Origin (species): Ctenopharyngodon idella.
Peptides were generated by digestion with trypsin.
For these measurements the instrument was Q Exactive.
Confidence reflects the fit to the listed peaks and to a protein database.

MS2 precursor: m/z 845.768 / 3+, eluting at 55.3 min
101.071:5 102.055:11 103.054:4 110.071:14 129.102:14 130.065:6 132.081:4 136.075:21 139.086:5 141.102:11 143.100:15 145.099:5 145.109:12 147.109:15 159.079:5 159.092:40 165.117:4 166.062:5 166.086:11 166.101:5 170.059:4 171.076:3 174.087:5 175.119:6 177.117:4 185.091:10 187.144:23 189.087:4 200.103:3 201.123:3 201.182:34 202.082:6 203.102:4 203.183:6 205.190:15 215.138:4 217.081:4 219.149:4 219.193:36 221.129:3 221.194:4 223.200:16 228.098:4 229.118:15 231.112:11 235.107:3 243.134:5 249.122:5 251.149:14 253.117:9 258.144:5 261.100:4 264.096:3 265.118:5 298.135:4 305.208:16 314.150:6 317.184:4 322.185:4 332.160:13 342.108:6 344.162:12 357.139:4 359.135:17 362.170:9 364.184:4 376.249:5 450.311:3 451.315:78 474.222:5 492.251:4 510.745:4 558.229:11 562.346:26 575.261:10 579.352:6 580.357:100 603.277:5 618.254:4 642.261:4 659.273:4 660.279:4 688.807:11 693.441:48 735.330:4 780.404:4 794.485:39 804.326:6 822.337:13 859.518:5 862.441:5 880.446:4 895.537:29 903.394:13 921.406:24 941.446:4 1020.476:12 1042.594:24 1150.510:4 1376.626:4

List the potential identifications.
WGDAGATYVVESTGVFTTIEK[iTRAQ8plex] [high, 99%]

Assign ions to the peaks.
102.055: imm. E
136.075: imm. Y
159.092: imm. W
171.076: int(ST-H2O)
185.091: int(TT-H2O)
187.144: int(TI-CO)
189.087: int(ST)
200.103: int(AGA)
201.123: int(VE-CO)
203.102: int(TT)
215.138: int(TI)
217.081: int(ES)
221.129: int(FT-CO)
229.118: int(VE)
231.112: int(FT-H2O)
243.134: int(IE)
249.122: int(FT)
258.144: int(TGV)
265.118: int(TY)
359.135: b3
364.184: int(TYV)
451.315: y1
558.229: b6
562.346: y2-H2O
580.357: y2
659.273: b7
693.441: y3
794.485: y4
804.326: b8-H2O
822.337: b8
895.537: y5
903.394: b9-H2O
921.406: b9
1020.476: b10
1042.594: y6